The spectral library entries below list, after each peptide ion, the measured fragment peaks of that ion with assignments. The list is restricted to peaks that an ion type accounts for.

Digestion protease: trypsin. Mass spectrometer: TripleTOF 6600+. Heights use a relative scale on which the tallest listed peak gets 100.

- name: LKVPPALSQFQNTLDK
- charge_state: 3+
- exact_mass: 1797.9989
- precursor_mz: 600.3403
Peak,mass,intensity,Annotation
1,120.081,15,imm. F
2,129.102,43,y(1)-H2O
3,130.087,8,y(1)-NH3
4,147.112,9,y(1)
5,242.187,37,b(2)
6,262.139,16,y(2)
7,266.150,9,int(PPA)
8,323.247,9,b(3)-H2O
9,341.254,27,b(3)
10,375.225,8,y(3)
11,379.234,13,int(PPAL)
12,476.269,14,y(4)
13,488.251,9,y(8)-H2O++
14,540.768,12,y(9)++
15,590.317,29,y(5)
16,594.332,17,prec-H2O+++
17,606.397,67,b(6)
18,718.374,53,y(6)
19,719.480,60,b(7)
20,806.512,13,b(8)
21,865.444,100,y(7)
22,934.571,27,b(9)
23,976.474,20,y(8)-NH3
24,993.497,31,y(8)
25,1063.504,12,y(9)-NH3
26,1080.529,56,y(9)
27,1361.692,12,y(12)
28,1458.754,60,y(13)
29,1557.826,12,y(14)
P(correct): 99%

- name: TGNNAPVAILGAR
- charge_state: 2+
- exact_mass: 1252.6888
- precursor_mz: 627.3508
Peak,mass,intensity,Annotation
1,131.081,6,a(2)
2,175.121,9,y(1)
3,273.120,11,b(3)
4,370.134,25,b(4)-NH3
5,416.257,19,y(4)
6,440.182,12,b(5)-H2O
7,441.181,36,b(5)-NH3
8,458.199,86,b(5)
9,600.384,12,y(6)
10,796.501,100,y(8)
11,867.532,15,y(9)
P(correct): 99%